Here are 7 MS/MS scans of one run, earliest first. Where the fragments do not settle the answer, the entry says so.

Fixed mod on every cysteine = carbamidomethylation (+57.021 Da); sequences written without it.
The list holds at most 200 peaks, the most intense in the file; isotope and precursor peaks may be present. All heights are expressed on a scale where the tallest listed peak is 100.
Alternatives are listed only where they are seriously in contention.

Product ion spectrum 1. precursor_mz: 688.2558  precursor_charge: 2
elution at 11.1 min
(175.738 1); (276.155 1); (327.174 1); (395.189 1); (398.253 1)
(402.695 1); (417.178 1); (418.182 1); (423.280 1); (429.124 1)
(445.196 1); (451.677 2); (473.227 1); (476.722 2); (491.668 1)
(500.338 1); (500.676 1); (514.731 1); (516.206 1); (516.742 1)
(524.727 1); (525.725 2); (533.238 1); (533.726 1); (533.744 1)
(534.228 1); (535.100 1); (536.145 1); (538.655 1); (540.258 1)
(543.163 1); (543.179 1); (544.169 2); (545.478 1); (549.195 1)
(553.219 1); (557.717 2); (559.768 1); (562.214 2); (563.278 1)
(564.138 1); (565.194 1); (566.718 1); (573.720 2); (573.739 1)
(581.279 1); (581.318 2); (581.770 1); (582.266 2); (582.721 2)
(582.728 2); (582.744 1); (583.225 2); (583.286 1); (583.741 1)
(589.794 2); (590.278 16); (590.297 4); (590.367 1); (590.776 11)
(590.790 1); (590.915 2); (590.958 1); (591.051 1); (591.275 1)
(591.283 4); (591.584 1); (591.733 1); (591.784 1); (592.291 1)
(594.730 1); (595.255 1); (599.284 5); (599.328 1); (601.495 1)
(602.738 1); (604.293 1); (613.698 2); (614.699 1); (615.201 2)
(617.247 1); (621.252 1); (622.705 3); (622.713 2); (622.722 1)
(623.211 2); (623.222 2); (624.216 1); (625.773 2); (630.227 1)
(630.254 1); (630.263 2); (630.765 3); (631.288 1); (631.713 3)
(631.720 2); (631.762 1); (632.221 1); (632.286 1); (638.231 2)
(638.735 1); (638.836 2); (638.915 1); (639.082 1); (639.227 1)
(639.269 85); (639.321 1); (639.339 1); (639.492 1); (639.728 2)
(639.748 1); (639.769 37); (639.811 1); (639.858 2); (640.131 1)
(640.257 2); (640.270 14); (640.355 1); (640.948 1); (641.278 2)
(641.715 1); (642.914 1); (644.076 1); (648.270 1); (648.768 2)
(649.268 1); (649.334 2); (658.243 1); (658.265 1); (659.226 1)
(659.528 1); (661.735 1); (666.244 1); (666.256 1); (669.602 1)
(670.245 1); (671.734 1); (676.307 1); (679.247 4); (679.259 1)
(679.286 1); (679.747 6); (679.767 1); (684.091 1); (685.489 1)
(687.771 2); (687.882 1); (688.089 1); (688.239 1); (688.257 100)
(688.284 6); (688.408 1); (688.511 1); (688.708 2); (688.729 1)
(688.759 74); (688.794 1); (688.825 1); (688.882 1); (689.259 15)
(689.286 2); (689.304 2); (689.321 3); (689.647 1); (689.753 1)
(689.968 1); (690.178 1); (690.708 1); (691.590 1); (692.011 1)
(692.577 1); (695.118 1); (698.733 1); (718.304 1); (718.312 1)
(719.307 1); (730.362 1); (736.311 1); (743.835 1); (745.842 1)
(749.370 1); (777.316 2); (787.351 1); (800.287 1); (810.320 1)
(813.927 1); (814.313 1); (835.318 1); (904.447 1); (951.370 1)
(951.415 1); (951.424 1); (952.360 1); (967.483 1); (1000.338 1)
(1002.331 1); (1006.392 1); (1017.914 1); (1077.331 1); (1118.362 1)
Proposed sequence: TRS(+79.97)HRDS(+79.97)EDI, 70%; T(+79.97)RSHRDS(+79.97)EDI, 25%
The site of the modification is ambiguous.
Measured neutral mass: 1374.497 Da
Interpreted peaks, taking the likeliest candidate: 543.16 = y4, 814.31 = y6, 951.37 = y7, 1118.36 = y8, 562.21 = b4, 718.31 = b5, 417.18 = b6²⁺, 1000.34 = b7, 500.68 = b7²⁺, 565.19 = b8²⁺, 622.71 = b9²⁺, 445.20 = y4-H3PO4, 327.17 = b3-H3PO4, 451.68 = b7-H3PO4²⁺, 491.67 = b7-H2O²⁺, 516.21 = b8-H3PO4²⁺, 573.72 = b9-H3PO4²⁺, 613.70 = b9-H2O²⁺, 639.27 = p-H3PO4²⁺, 679.25 = p-H2O²⁺, 679.75 = p-NH3²⁺, 688.26 = p²⁺, 623.21 = b9²⁺ isotope

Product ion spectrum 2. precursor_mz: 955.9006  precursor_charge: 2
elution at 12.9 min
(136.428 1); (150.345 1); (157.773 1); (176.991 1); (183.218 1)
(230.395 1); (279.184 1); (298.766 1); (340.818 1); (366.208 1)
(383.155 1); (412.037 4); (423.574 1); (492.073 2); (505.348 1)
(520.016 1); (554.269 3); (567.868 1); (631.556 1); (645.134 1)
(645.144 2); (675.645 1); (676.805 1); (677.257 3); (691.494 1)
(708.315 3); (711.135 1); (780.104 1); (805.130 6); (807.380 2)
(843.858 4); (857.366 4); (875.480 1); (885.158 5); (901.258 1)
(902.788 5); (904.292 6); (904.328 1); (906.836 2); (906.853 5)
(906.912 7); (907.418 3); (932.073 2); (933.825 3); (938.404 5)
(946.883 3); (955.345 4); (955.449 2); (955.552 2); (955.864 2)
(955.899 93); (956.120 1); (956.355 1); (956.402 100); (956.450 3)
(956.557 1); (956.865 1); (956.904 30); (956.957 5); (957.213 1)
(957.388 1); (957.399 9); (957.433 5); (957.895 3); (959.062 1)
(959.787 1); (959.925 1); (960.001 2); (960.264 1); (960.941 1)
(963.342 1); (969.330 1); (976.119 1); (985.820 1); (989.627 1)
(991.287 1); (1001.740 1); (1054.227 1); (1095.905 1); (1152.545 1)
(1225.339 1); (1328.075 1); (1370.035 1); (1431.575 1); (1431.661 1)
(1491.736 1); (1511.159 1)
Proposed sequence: RRS(+79.97)EVVESTTES(+79.97)QDK, 35%; RRS(+79.97)EVVES(+79.97)TTESQDK, 15%
The site of the modification is ambiguous.
Measured neutral mass: 1909.787 Da
Interpreted peaks, taking the likeliest candidate: 1431.58 = y12, 708.32 = b5, 807.38 = b6, 906.91 = p-H3PO4²⁺, 946.88 = p-H2O²⁺, 955.90 = p²⁺, 907.42 = p-H3PO4²⁺ isotope, 956.40 = p²⁺ isotope

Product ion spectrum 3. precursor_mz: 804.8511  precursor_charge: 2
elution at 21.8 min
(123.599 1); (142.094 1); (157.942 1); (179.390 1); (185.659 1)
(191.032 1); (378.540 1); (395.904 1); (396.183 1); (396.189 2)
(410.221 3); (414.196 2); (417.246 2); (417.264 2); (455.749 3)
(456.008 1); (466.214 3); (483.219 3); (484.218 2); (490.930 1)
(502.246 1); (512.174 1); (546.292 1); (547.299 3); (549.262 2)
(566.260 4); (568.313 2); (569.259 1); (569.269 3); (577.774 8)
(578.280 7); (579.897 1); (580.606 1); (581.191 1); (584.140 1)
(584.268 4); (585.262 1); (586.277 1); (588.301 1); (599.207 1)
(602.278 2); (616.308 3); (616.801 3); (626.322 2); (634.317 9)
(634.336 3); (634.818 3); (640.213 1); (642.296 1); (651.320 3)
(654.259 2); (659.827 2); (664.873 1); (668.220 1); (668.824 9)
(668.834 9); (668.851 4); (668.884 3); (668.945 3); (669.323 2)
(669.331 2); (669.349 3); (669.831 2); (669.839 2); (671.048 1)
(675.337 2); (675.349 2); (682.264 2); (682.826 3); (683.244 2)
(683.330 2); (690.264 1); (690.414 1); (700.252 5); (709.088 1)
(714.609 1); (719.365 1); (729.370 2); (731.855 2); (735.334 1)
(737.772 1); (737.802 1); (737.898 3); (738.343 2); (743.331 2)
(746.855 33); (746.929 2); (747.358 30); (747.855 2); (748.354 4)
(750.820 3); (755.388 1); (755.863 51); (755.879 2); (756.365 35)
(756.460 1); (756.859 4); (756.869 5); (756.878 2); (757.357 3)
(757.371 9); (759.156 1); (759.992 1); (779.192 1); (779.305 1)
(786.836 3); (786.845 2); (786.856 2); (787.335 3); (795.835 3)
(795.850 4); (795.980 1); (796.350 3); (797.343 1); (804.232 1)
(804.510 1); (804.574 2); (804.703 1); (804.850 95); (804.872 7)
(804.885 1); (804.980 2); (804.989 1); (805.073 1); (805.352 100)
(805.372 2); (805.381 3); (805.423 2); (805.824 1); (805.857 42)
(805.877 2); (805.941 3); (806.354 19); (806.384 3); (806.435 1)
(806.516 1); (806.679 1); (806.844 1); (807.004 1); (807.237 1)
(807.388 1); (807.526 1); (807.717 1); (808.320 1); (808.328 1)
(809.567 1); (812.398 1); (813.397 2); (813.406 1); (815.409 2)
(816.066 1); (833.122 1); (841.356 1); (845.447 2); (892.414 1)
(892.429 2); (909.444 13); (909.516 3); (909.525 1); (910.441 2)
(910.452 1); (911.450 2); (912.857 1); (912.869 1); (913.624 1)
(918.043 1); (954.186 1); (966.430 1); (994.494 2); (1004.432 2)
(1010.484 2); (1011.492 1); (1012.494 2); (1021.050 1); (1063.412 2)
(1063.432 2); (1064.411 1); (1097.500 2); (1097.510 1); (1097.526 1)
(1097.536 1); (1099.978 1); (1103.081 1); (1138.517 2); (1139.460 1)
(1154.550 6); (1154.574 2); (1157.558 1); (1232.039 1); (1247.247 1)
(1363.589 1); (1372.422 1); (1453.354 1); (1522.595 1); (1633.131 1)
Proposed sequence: SSS(+79.97)LGSTPHEELER, 80%; S(+79.97)SSLGSTPHEELER, 10%; SS(+79.97)SLGSTPHEELER, 5%
The site of the modification is ambiguous.
Measured neutral mass: 1607.688 Da
Interpreted peaks, taking the likeliest candidate: 417.25 = y3, 546.29 = y4, 675.34 = y5, 812.40 = y6, 909.44 = y7, 1010.48 = y8, 1097.51 = y9, 549.26 = y9²⁺, 1154.55 = y10, 577.77 = y10²⁺, 634.32 = y11²⁺, 512.17 = b5, 599.21 = b6, 700.25 = b7, 1063.41 = b10, 892.41 = y7-NH3, 569.27 = y10-NH3²⁺, 668.82 = y12-H3PO4²⁺, 414.20 = b5-H3PO4, 581.19 = b6-H2O, 602.28 = b7-H3PO4, 779.31 = b8-H2O, 483.22 = b10-H3PO4²⁺, 755.86 = p-H3PO4²⁺, 795.85 = p-H2O²⁺, 804.85 = p²⁺, 735.33 = internal PHEELE, 578.28 = y10²⁺ isotope, 634.82 = y11²⁺ isotope, 756.37 = p-H3PO4²⁺ isotope, 756.87 = p-H3PO4²⁺ 2nd isotope, 757.37 = p-H3PO4²⁺ 3rd isotope, 796.35 = p-H2O²⁺ isotope, 813.41 = y6 isotope, 910.44 = y7 isotope, 911.45 = y7 2nd isotope, 1011.49 = y8 isotope, 1064.41 = b10 isotope

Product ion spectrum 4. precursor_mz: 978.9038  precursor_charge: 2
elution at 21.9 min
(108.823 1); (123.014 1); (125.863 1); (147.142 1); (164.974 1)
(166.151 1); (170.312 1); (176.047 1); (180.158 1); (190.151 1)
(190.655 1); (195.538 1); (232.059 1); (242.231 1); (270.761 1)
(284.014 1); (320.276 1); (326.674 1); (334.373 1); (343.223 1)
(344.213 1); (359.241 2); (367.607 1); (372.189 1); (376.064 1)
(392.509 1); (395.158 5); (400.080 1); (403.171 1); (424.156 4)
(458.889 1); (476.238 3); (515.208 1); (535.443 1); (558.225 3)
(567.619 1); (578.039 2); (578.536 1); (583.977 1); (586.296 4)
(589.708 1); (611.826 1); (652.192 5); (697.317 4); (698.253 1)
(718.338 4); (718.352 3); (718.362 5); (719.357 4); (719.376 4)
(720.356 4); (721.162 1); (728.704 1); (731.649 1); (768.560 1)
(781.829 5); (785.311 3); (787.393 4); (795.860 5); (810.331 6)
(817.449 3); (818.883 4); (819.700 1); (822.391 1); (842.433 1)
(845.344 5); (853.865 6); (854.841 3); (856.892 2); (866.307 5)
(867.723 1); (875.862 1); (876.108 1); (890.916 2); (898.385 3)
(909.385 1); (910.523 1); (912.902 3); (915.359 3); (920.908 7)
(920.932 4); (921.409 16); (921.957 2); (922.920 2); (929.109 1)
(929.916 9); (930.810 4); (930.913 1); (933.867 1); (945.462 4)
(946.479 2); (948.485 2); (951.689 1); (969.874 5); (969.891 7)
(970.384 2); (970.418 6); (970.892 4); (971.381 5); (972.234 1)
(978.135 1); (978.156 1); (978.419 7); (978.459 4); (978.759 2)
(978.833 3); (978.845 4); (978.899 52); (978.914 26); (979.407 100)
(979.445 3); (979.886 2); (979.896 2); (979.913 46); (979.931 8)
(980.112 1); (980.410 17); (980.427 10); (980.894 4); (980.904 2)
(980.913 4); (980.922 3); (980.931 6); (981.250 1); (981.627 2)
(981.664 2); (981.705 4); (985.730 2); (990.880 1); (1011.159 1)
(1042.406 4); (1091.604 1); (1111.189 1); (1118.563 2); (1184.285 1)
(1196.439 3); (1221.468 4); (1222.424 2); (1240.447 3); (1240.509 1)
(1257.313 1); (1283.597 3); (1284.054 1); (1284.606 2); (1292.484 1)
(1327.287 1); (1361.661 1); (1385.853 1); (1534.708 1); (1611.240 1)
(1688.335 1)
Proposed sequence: YSSGYSS(+79.97)AEQVNQDVSR, 55%; YSSGYS(+79.97)SAEQVNQDVSR, 40%
The site of the modification is ambiguous.
Measured neutral mass: 1955.793 Da
Interpreted peaks, taking the likeliest candidate: 476.24 = y4, 718.35 = y6, 945.46 = y8, 781.83 = y13²⁺, 810.33 = y14²⁺, 853.87 = y15²⁺, 395.16 = b4, 558.23 = b5, 586.30 = y5-H2O, 845.34 = y15-NH3²⁺, 785.31 = b8-H3PO4, 1042.41 = b10-H3PO4, 1221.47 = b11-H2O, 1222.42 = b11-NH3, 929.92 = p-H3PO4²⁺, 969.89 = p-H2O²⁺, 978.90 = p²⁺, 970.38 = p-H2O²⁺ isotope, 970.89 = p-H2O²⁺ 2nd isotope, 979.41 = p²⁺ isotope

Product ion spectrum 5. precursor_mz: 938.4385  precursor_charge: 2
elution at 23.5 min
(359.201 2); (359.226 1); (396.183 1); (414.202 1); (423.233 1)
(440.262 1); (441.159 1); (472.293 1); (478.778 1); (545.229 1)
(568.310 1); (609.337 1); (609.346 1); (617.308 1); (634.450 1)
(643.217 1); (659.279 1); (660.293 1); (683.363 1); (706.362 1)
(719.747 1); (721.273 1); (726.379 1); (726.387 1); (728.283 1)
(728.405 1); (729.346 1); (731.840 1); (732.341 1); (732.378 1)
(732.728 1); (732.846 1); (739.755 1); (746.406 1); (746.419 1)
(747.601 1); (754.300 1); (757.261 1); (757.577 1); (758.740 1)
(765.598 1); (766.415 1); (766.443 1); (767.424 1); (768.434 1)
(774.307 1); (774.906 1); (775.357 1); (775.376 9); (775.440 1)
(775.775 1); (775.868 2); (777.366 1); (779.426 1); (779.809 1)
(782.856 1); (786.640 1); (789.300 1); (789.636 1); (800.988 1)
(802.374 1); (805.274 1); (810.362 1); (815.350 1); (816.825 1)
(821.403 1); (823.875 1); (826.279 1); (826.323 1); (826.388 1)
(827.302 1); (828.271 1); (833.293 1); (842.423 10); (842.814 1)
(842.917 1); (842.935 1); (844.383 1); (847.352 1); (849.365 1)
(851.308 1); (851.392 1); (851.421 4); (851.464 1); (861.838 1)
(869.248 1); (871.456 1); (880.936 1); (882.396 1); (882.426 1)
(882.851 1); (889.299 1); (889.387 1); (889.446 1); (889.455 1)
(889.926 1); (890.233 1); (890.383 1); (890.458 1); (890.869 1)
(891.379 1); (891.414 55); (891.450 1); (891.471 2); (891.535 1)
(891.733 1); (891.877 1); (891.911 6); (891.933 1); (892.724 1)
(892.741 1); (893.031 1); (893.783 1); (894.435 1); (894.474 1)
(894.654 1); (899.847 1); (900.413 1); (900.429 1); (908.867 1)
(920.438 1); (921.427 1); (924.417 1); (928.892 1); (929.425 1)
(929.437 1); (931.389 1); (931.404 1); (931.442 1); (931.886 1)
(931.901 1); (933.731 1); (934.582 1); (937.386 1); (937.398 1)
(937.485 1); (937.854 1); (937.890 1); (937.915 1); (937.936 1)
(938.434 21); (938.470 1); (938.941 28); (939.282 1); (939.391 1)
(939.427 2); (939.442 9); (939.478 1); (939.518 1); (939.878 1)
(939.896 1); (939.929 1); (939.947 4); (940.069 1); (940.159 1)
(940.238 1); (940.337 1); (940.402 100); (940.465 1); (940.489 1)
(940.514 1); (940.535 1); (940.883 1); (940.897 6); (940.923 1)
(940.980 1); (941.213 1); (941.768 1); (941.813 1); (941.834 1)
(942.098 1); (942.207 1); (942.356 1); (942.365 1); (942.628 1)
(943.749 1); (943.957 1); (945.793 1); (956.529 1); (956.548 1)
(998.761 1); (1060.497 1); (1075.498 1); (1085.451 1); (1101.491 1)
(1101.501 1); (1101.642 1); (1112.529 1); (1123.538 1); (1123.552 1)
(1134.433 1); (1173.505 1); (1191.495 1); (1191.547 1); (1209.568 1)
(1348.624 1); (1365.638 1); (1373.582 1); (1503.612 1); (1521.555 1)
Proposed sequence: GPASTPTYS(+79.97)PAPTQPAPR, 45%; GPASTPTYSPAPT(+79.97)QPAPR, 10%
The site of the modification is ambiguous.
Measured neutral mass: 1874.862 Da
Interpreted peaks, taking the likeliest candidate: 440.26 = y4, 568.31 = y5, 766.42 = y7, 1101.50 = y10, 1365.64 = y12, 731.84 = y13²⁺, 414.20 = b5, 775.36 = b8, 942.37 = b9, 423.23 = y4-NH3, 396.18 = b5-H2O, 844.38 = b9-H3PO4, 889.45 = p-H3PO4²⁺, 929.43 = p-H2O²⁺, 938.43 = p²⁺, 732.34 = y13²⁺ isotope, 732.85 = y13²⁺ 2nd isotope, 938.94 = p²⁺ isotope

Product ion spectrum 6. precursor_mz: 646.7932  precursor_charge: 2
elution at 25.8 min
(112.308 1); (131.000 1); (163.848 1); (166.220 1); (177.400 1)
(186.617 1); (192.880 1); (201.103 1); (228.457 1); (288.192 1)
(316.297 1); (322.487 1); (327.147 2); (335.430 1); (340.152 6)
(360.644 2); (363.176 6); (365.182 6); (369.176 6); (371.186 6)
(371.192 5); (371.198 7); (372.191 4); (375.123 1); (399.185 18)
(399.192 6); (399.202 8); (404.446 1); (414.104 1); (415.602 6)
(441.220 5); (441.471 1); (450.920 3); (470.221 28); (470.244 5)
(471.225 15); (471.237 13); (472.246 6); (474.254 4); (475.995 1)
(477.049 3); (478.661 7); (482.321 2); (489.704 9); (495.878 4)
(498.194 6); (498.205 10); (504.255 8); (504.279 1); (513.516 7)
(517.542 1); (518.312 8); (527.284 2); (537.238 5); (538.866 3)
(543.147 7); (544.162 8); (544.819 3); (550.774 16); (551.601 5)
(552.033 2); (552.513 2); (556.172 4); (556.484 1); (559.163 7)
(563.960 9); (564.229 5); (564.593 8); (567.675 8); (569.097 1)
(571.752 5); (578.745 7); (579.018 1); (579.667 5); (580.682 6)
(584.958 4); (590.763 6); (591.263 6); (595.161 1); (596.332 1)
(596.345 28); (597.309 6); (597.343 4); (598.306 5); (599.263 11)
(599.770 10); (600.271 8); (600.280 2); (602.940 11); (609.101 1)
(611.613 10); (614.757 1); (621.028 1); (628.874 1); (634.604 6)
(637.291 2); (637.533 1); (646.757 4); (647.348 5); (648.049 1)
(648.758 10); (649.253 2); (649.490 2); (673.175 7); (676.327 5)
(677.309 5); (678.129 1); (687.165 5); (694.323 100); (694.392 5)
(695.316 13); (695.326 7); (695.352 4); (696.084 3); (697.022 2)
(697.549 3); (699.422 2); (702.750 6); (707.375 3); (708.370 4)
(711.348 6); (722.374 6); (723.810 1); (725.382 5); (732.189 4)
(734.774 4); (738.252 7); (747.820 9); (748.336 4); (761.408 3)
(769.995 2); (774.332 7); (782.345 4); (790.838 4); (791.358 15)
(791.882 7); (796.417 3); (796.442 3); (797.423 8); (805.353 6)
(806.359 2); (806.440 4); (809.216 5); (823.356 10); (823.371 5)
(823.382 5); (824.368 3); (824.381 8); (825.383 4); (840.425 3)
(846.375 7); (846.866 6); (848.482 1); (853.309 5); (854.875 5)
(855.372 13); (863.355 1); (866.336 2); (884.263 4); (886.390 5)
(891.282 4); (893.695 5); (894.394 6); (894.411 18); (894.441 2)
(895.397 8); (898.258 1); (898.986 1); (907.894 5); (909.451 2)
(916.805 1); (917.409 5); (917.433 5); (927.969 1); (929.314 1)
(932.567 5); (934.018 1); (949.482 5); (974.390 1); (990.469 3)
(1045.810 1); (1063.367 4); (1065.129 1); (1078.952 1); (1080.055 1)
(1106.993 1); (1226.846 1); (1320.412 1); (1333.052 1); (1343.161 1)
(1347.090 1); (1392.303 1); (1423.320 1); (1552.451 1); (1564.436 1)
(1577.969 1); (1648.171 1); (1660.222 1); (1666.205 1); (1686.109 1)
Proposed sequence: (-17.03)-QSSLAEPVS(+79.97)PSK, 55%; (-17.03)-QSSLAEPVSPS(+79.97)K, 35%
The site of the modification is ambiguous.
Measured neutral mass: 1291.572 Da
Interpreted peaks, taking the likeliest candidate: 498.19 = y4, 823.36 = y7, 894.39 = y8, 399.19 = b4, 470.22 = b5, 599.26 = b6, 596.33 = y6-H3PO4, 725.38 = y7-H3PO4, 805.35 = y7-H2O, 796.42 = y8-H3PO4, 371.19 = a4, 471.23 = b5 isotope, 600.27 = b6 isotope, 806.36 = y7-H2O isotope

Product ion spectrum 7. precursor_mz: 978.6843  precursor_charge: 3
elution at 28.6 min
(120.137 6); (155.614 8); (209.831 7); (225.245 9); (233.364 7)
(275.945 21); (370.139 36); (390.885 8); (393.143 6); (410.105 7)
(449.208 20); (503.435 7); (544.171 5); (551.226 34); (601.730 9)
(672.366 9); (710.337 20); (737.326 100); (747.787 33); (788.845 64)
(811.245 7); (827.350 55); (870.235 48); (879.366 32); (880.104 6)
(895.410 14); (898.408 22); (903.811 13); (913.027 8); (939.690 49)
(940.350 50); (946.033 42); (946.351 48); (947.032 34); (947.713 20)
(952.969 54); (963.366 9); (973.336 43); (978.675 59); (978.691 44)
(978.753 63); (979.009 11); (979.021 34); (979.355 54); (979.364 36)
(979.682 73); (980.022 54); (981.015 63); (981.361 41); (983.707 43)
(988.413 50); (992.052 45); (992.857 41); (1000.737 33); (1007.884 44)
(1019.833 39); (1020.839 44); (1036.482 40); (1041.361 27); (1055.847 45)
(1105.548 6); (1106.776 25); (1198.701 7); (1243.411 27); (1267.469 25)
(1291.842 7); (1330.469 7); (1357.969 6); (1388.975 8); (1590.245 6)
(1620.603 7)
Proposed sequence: RYEPY(+79.97)GMY(+79.97)SDDDANSDASSVCSER, 40%; RYEPYGMY(+79.97)SDDDANS(+79.97)DASSVCSER, 5%
The site of the modification is ambiguous.
Measured neutral mass: 2933.031 Da
Interpreted peaks, taking the likeliest candidate: 551.23 = y4, 737.33 = y6, 895.41 = y8, 1243.41 = y21²⁺, 449.21 = b3, 1055.85 = b17²⁺, 747.79 = y14-H2O²⁺, 946.03 = p-H3PO4³⁺

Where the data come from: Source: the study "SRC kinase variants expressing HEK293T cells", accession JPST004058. The specimen is from Homo sapiens. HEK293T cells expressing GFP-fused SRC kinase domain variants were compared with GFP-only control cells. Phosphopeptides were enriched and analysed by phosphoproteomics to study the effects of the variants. Sample conditions: strain: HEK293T; material: cell lysate; extract: TiO2 phosphopeptide enrichment. Proteolysis was carried out with trypsin.